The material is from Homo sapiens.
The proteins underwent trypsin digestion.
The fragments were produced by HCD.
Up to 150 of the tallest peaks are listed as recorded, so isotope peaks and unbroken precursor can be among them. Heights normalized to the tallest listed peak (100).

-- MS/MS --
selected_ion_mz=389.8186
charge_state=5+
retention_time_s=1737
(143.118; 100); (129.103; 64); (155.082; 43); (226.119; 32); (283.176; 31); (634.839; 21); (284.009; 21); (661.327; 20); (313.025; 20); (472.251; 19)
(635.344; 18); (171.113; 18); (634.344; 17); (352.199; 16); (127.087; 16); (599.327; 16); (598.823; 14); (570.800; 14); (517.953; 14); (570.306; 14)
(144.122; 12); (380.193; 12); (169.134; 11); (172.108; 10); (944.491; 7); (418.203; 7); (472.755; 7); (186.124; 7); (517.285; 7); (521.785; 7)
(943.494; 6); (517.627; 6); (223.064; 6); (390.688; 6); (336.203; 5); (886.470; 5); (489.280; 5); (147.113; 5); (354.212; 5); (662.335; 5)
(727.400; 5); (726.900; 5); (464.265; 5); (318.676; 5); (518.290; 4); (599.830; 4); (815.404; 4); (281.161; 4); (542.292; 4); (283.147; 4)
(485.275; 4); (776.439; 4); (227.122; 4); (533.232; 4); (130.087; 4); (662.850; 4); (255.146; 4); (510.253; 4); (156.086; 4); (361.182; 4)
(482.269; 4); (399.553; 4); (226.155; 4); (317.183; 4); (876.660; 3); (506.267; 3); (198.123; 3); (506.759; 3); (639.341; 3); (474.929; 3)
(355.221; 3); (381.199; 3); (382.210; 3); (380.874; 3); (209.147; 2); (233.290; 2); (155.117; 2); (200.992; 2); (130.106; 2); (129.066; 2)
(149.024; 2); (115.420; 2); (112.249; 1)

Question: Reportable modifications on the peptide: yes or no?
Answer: No reportable modification.

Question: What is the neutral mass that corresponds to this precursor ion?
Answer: Neutral mass: 1944.057 Da; formula: (m/z − 1.00728) × 5.

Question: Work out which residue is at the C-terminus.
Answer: Lysine, i.e. K.

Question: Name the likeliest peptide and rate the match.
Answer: GLPGAPGKAGPVGPKGDRGEK
Confidence: confident, 99%
Other contenders: none

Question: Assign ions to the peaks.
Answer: 129.103 = y1-H2O+ | 130.087 = y1-NH3+ | 130.106 = y1-H2O+ iso1 | 143.118 = a2+ | 144.122 = a2+ iso1 | 147.113 = y1+ | 171.113 = b2+ | 226.119 = int(PGA) | 227.122 = int(PGA) iso1 | 283.176 = int(PGK) | 354.212 = int(APGK) | 380.193 = int(PGAPG) | 381.199 = int(PGAPG) iso1 | 399.553 = y12+++ | 472.251 = y9++ | 472.755 = y9++ iso1 | 489.280 = y4+ | 517.285 = y16+++ | 521.785 = y10++ | 570.306 = y11++ | 598.823 = y12++ | 599.327 = y12++ iso1 | 599.830 = y12++ iso2 | 634.344 = y13++ | 661.327 = y6+ | 662.335 = y6+ iso1 | 726.900 = y15++ | 727.400 = y15++ iso1 | 886.470 = y8+ | 943.494 = y9+ | 944.491 = y9+ iso1

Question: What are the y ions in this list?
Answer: y1, y4, y6, y8, y9, y10, y11, y12, y13, y15 and y16.

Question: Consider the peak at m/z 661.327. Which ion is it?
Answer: m/z 661.327 is due to y6+, that is, the last 6 residues (GDRGEK), charge 1+.

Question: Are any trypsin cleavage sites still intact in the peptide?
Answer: The number of missed sites is 3: after K8, K15 and R18.

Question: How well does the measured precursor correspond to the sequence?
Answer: The theoretical value, m/z 389.8181, yields a relative error of +1.3 ppm.